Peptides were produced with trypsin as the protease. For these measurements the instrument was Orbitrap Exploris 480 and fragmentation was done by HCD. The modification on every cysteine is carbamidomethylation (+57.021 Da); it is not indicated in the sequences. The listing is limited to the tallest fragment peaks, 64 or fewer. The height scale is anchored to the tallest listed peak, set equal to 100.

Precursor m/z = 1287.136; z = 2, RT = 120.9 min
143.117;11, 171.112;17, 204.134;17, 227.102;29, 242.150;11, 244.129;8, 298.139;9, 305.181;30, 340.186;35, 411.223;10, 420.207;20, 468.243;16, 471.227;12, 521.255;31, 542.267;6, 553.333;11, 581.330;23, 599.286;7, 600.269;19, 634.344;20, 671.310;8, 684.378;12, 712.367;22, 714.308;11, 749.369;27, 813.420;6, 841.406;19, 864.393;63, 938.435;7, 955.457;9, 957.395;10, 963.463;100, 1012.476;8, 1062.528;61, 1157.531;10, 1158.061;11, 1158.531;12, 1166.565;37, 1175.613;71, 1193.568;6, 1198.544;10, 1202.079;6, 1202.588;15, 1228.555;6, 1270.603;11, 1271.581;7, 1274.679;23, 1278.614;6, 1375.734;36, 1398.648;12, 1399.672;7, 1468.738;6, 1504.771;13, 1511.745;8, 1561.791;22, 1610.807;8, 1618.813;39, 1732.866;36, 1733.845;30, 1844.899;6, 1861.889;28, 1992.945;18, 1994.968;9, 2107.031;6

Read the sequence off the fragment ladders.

The 2+ precursor ion, m/z 1287.136, has neutral mass 2572.257 Da.

Reading the y ions from the C-terminus, with water plus a proton (19.018) as the start:
y2 204.134: +185.116 = possibly G + K
y3 305.181: +101.047 = T
y4 420.207: +115.026 = D
y5 521.255: +101.048 = T
y6 634.344: +113.089 = L/I
y7 749.369: +115.025 = D
y8 864.393: +115.024 = D
y9 963.463: +99.070 = V
y10 1062.528: +99.065 = V
y11 1175.613: +113.085 = L/I
y12 1274.679: +99.066 = V
y13 1375.734: +101.055 = T
y14 1504.771: +129.037 = E
y15 1561.791: +57.020 = G
y16 1618.813: +57.022 = G
y17 1732.866: +114.053 = N
y18 1861.889: +129.023 = E
y19 1992.945: +131.056 = M
Spacing between the final y ion and MH+: 580.32 = an unread stretch

b ladder (N-terminus first), start = proton (1.007):
b2 171.112: +170.105 = possibly A + V, or G + L/I
b3 242.150: +71.038 = A
b5 468.243: +226.093 = possibly E + P
b6 581.330: +113.087 = L/I
b7 712.367: +131.037 = M
b8 841.406: +129.039 = E
b9 955.457: +114.051 = N
b10 1012.476: +57.019 = G
b(n) 1198.544: +186.068 = possibly W, or A + D, or E + G
b(n) 1398.648: +200.104 = possibly L/I + S, or T + V
b(n) 1511.745: +113.097 = L/I
b(n) 1610.807: +99.062 = V

Result: [170.105 Da]A[226.093 Da]LMENGGETVLVVDDLTDT[185.116 Da], incomplete where a mass is shown. Mass does not tell L from I, so L stands for either.

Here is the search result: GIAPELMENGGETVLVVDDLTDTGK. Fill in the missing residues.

The gap of 170.105 is GI, calculated 170.106.
The gap of 226.093 is PE, calculated 226.095.
The gap of 185.116 is GK, calculated 185.116.
The peptide's calculated mass is 2572.258 Da.

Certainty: almost certain, 99%
Labelled peaks:
963.46 y9
1175.61 y11
864.39 y8
1062.53 y10
1618.81 y16
1166.57 y22(2+)
1375.73 y13
1732.87 y17
340.19 internal PEL
521.26 y5
305.18 y3
227.10 internal PE
1861.89 y18
749.37 y7
581.33 b6
1274.68 y12
1561.79 y15
712.37 b7
420.21 y4
634.34 y6
600.27 internal PELME
841.41 b8
1992.95 y19
204.13 y2
171.11 b2
468.24 b5
1202.59 y23(2+)+i
1504.77 y14
684.38 a7
471.23 internal PELM
1398.65 b14
553.33 a6
242.15 b3
714.31 internal PELMEN
143.12 a2
1158.06 y22-NH3(2+)
411.22 internal IAPE
1198.54 b12
955.46 b9
298.14 internal APE
1012.48 b10
1511.75 b15
1610.81 b16
938.44 b9-NH3
1202.08 y23(2+)
1193.57 y23-NH3(2+)
1278.61 p-NH3(2+)
813.42 a8